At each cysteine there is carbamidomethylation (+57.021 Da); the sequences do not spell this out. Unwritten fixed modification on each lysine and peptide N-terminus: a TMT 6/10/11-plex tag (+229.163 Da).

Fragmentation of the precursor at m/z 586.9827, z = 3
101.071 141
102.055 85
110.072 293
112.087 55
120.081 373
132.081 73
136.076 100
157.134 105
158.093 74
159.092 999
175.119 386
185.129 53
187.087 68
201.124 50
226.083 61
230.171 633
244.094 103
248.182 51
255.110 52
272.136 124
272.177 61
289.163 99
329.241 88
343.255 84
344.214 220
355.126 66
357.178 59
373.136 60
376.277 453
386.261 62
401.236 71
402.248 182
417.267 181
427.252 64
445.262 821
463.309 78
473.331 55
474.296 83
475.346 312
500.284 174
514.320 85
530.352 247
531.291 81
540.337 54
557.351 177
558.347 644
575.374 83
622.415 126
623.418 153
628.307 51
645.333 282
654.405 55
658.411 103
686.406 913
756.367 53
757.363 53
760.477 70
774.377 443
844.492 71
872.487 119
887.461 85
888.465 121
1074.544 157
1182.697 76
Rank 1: NTIQWLENELNR
Conf.: 0.99
Modified residues: only the fixed ones; Precursor error: -0.0 ppm; Intensity explained: 66%; Bond coverage: 11 of 11; From protein: Kinesin-1 heavy chain (KIF5B, P33176); Protein positions: 356-367; Protein's organism: Homo sapiens; Measured neutral mass: 1757.926 Da; Order not shown by the fragments: none
Annotated peaks: y(1) at 175.119; y(2) at 289.163; y(3) at 402.248; y(4) at 531.291; y(5) at 645.333; y(6) at 774.377; y(7) at 887.461; b(1) at 344.214; b(2) at 445.262; b(3) at 558.347; b(4) at 686.406; b(5) at 872.487; y(1)-NH3 at 158.093; y(2)-NH3 at 272.136; y(5)-NH3 at 628.307; y(6)-H2O at 756.367; b(2)-H2O at 427.252; b(3)-H2O at 540.337; a(2) at 417.267; a(3) at 530.352; a(4) at 658.411; a(5) at 844.492; int EN-H2O at 226.083; int EN at 244.094; int ENE-H2O at 355.126; int LEN at 357.178; int ENE at 373.136; imm. Q at 101.071; imm. E at 102.055; imm. R-NH3 at 112.087; imm. W at 159.092; intact tag at 230.171

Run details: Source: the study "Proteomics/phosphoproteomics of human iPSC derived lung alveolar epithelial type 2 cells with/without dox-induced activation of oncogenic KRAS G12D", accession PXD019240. Sample species: Homo sapiens. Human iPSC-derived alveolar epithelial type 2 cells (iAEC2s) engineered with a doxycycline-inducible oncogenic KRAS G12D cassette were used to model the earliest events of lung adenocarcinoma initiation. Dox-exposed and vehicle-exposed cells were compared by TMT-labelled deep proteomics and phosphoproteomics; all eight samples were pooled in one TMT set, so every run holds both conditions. Conditions of this sample: strain: iPSC line with NKX2-1 GFP and SFTPC tdTomato reporters; material: iPSC-derived alveolar epithelial type 2 cells; genotype: doxycycline-inducible KRAS G12D in AAVS1; extract: whole proteome; tmt mix: doxycycline vs vehicle. The proteins underwent trypsin digestion. Tandem mass spectra were obtained on Q Exactive HF-X. The software merged each recognised isotope cluster into one peak at charge 1.